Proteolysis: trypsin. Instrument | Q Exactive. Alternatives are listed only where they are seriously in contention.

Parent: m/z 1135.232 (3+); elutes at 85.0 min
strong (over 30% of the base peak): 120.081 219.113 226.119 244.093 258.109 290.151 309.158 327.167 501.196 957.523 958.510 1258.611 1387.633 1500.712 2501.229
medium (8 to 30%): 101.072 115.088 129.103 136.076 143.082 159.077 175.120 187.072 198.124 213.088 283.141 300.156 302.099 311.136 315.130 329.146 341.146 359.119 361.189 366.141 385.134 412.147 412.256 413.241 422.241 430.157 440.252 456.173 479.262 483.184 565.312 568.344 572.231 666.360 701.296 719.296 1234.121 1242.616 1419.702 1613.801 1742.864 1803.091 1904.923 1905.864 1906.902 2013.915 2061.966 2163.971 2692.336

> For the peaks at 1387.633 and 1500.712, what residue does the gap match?
The residue matching the gap of 113.079 is leucine or isoleucine (L/I), residue mass 113.084.

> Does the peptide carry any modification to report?
No reportable modification.

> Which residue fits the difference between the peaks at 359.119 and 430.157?
The peaks are 71.038 apart, matching alanine (A) with residue mass 71.037.

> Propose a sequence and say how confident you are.
1) GDADAAAFAIPQTIGVYELLEGEDYKTGAVYR 99%

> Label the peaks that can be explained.
- imm(Q), 101.072
- int AA-CO, 115.088
- imm(F), 120.081
- imm(Y), 136.076
- int AA, 143.082
- int TG, 159.077
- y1, 175.120
- int DA, 187.072
- int PQ-CO, 198.124
- int AF, 219.113
- int PQ, 226.119
- b3, 244.093
- int ADA, 258.109
- int AAF, 290.151
- int LEG, 300.156
- int DAD, 302.099
- int PQT-H2O, 309.158
- int PQT, 327.167
- int ADAA, 329.146
- b4, 359.119
- int AAAF, 361.189
- b5-H2O, 412.147
- int LLEG, 413.241
- b5, 430.157
- int IPQT, 440.252
- y8(2+), 479.262
- b6-H2O, 483.184
- b6, 501.196
- y5, 565.312
- b7, 572.231
- y6, 666.360
- b8-H2O, 701.296
- b8, 719.296
- y8, 957.523
- y22-NH3(2+), 1242.616
- y11, 1258.611
- y12, 1387.633
- y13, 1500.712
- y14, 1613.801
- y15, 1742.864
- y22, 2501.229